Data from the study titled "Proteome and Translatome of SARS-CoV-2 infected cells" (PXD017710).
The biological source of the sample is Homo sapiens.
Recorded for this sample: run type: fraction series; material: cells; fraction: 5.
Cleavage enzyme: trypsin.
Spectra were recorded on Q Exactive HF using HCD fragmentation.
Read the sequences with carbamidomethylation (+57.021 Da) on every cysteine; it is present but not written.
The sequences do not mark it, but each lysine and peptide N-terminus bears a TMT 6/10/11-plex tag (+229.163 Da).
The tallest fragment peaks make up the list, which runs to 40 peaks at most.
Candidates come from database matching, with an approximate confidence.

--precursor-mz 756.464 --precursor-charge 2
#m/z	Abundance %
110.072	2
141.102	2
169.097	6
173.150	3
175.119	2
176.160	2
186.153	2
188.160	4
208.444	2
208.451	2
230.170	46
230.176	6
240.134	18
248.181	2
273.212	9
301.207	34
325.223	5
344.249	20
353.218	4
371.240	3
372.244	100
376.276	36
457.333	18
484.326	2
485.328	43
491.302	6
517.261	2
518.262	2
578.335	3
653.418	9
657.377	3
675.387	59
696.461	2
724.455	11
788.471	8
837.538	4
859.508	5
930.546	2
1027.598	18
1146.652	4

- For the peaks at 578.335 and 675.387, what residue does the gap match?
  Gap 97.052: proline (P), residue mass 97.053.

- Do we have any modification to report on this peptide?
  No modifications to list.

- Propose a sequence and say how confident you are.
  AAIPAALPSDK - confident

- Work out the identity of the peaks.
  y1 = 376.276 | y2 = 491.302 | y3 = 578.335 | y4 = 675.387 | y5 = 788.471 | y6 = 859.508 | y7 = 930.546 | y8 = 1027.598 | b1 = 301.207 | b2 = 372.244 | b3 = 485.328 | b5 = 653.418 | b6 = 724.455 | b7 = 837.538 | y4-H2O = 657.377 | a1 = 273.212 | a2 = 344.249 | a3 = 457.333 | a6 = 696.461 | internal PA-CO = 141.102 | internal PA = 169.097 | internal PAA = 240.134 | internal AIPA = 353.218 | cleaved tag = 230.170

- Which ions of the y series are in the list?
  y1, y2, y3, y4, y5, y6, y7 and y8.

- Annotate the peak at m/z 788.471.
  The annotation at m/z 788.471 is y5, which stands for the last 5 residues (LPSDK), charge 1+.